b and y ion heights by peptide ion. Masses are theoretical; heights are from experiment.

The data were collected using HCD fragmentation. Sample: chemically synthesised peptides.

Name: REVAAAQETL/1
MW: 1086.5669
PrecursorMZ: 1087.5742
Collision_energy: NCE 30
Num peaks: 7
286.151 25 b2
490.251 11 y4
527.294 20 b5
598.331 29 b6
726.389 16 b7
855.432 100 b8
956.480 34 b9

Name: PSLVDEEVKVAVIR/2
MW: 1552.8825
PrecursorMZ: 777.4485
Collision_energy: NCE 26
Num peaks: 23
175.119 60 y1
185.092 40 b2
288.203 26 y2
298.176 88 b3
387.271 24 y3
397.245 71 b4
458.309 58 y4
512.271 68 b5
557.377 47 y5
579.330 20 y10^2
628.864 49 y11^2
641.314 22 b6
685.406 59 y12^2
685.472 38 y6
728.922 86 y13^2
784.540 41 y7
869.425 38 b8
913.583 24 y8
997.520 18 b9
1042.625 51 y9
1096.589 24 b10
1157.652 100 y10
1256.721 31 y11

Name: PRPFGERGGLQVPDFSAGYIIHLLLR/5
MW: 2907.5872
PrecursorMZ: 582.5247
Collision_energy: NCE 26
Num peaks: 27
175.119 2 y1
254.161 1 b2
288.203 2 y2
326.219 1 y5^2
382.761 1 y6^2
399.216 16 b11^3
401.287 3 y3
432.239 1 b12^3
439.303 1 y7^2
514.371 4 y4
534.291 15 b10^2
538.972 72 y14^3
549.345 13 y9^2
571.994 3 y15^3
580.965 1 b16^3
584.864 14 y10^2
598.320 100 b11^2
628.380 18 y11^2
647.854 86 b12^2
651.430 5 y5
701.914 11 y12^2
753.894 16 b14^2
759.427 10 y13^2
764.514 4 y6
807.954 49 y14^2
827.428 3 b15^2
877.598 2 y7

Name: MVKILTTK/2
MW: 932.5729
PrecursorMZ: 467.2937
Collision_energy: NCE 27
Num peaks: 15
147.113 9 y1
231.116 25 b2
248.160 6 y2
349.208 10 y3
352.239 35 y6^2
359.211 3 b3
401.773 15 y7^2
462.292 15 y4
472.295 8 b4
575.376 35 y5
585.379 4 b5
686.427 4 b6
703.471 100 y6
787.475 3 b7
802.540 22 y7

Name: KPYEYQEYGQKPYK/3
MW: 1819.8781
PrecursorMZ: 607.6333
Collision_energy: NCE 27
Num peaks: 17
147.113 24 y1
226.155 10 b2
310.176 9 y2
389.218 11 b3
407.229 26 y3
442.237 32 y7^2
518.261 14 b4
681.324 21 b5
716.841 8 y11^2
720.404 41 y6
798.372 27 y12^2
809.383 18 b6
837.894 13 b13^2
846.899 100 y13^2
883.467 23 y7
938.425 32 b7
1012.510 19 y8

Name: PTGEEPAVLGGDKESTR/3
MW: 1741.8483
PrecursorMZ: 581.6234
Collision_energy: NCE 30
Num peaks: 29
175.119 13 y1
199.108 40 b2
256.129 4 b3
310.672 3 y5^2
363.199 8 y3
385.172 12 b4
396.696 7 y7^2
425.207 22 y8^2
481.749 24 y9^2
492.241 7 y4
514.214 20 b5
531.283 14 y10^2
566.801 3 y11^2
611.267 3 b6
615.328 100 y12^2
620.336 11 y5
626.314 3 b13^2
679.849 20 y13^2
682.304 34 b7
744.370 11 y14^2
772.881 82 y15^2
781.373 22 b8
792.385 14 y7
823.405 76 y16^2
849.406 65 y8
962.490 41 y9
1061.559 7 y10
1132.596 4 y11
1229.648 16 y12

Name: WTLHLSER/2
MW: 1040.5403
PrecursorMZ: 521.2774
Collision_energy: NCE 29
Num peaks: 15
175.119 24 y1
288.134 28 b2
304.162 4 y2
321.172 68 y5^2
377.714 66 y6^2
391.194 45 y3
428.238 50 y7^2
504.278 81 y4
538.277 11 b4
641.337 100 y5
651.361 6 b5
738.393 2 b6
754.421 90 y6
855.468 52 y7
867.436 1 b7

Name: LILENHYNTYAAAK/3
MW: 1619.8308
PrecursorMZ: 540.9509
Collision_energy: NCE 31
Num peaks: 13
147.113 23 y1
218.150 10 y2
227.175 25 b2
289.187 10 y3
360.224 5 y4
519.754 11 y9^2
576.775 20 y10^2
624.335 3 y6
641.297 12 y11^2
697.839 100 y12^2
738.378 11 y7
754.381 16 y13^2
901.441 10 y8

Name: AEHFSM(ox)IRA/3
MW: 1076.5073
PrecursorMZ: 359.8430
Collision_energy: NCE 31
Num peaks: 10
201.087 12 b2
246.156 51 y2
338.146 41 b3
359.240 100 y3
439.221 11 y7^2
485.214 8 b4
506.276 11 y4
572.246 10 b5
593.308 24 y5
740.376 32 y6

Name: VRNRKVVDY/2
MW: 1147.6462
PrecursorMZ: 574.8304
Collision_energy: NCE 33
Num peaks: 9
182.081 4 y1
297.108 5 y2
327.712 4 b5^2
377.246 2 b6^2
426.780 5 b7^2
484.293 100 b8^2
526.321 3 b4
623.340 3 y5
893.484 3 y7